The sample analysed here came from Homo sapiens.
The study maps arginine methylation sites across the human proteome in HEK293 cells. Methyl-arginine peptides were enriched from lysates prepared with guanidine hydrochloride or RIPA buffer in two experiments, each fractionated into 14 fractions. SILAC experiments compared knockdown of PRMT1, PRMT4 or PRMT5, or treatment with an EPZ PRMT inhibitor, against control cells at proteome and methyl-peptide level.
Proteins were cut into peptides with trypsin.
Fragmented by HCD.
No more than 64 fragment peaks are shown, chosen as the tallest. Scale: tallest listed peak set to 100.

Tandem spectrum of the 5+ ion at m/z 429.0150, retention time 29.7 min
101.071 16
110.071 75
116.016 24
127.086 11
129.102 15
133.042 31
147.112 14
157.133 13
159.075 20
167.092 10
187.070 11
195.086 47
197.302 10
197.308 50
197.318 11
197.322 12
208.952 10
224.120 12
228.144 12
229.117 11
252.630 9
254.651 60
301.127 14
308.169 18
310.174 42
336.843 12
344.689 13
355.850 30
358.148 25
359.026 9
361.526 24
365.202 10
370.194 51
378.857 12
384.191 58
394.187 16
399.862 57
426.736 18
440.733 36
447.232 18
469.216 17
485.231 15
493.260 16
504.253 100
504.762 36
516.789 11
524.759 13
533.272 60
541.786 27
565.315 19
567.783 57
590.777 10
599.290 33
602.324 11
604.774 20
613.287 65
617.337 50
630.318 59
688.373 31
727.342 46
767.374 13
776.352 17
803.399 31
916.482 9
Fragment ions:
ion	m/z
imm. Q	101.071
imm. H	110.071
y1-H2O	129.102
imm. C(cam)	133.042
y1	147.112
int. DA-CO	159.075
int. GH-CO	167.092
int. DA	187.070
int. GH	195.086
y3++	224.120
b2	228.144
int. LD	229.117
y4++	252.630
int. HY	301.127
int. LGH	308.169
y2	310.174
b8+++	336.843
y6++	344.689
b9+++	355.850
int. GHY	358.148
b3	365.202
b6++	384.191
b7++	440.733
y3	447.232
b12+++	485.231
b4	493.260
y4	504.253
b8++	504.762
b9-NH3++	524.759
b9++	533.272
a5	602.324
b10-NH3++	604.774
b10++	613.287
y5	617.337
b5	630.318
y6	688.373
b12++	727.342
b6	767.374
y7	803.399
y8	916.482
Suggested sequence: ARHQHHLQGC(cam)LDALGHYK
Assignment confidence: confident
PTMs: carbamidomethylation on C10; Formula: C92H141N33O25S; Precursor error: -5.2 ppm; Intensity explained: 66%; Cleavages seen: 16 of 17; Species: Homo sapiens; Measured neutral mass: 2140.039 Da